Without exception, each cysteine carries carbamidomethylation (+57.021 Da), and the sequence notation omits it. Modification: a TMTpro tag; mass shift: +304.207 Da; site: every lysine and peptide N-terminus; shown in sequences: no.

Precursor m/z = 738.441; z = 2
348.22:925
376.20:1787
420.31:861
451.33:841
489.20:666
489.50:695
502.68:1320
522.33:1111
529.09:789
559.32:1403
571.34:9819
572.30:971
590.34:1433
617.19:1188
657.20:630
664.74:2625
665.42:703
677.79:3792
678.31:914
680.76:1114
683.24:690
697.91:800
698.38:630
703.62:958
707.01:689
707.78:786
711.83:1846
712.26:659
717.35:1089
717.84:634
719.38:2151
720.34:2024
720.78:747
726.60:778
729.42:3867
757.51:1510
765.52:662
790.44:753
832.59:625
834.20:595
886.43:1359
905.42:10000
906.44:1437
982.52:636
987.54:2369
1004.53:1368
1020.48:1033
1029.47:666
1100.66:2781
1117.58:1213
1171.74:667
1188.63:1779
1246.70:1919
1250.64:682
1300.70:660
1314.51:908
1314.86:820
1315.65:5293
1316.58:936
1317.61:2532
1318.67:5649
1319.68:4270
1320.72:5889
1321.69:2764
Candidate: ALTEADVLALR
Confidence in the match: firm
Chemical formula: C59[13C]7H115N15[15N]2O20
Monoisotopic mass: 1474.8680 Da
Matched intensity: 40%
Cleavages seen: 9 of 10
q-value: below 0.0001
Order not fixed by the main ion series: L10-R11
Peak identities: 571.34 y5+, 757.51 y7+, 886.43 y8+, 987.54 y9+, 1100.66 y10+, 376.20 b1+, 489.20 b2+, 590.34 b3+, 719.38 b4+, 790.44 b5+, 905.42 b6+, 1004.53 b7+, 1117.58 b8+, 1188.63 b9+, 348.22 a1+, 729.42 parent-H2O++, 906.44 b6+ isotope

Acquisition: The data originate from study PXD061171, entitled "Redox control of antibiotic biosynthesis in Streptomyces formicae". This sample is of Streptomyces formicae origin. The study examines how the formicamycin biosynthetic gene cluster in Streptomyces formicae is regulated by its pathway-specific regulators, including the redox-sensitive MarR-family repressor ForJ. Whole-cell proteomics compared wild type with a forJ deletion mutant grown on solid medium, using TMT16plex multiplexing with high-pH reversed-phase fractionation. Sample conditions: material: whole-cell biomass; medium: SFM agar; time: 5 days growth. The enzyme used for digestion was trypsin. Mass spectrometer Orbitrap Eclipse, fragmentation CID. Fragment m/z values are accurate only to about 0.5.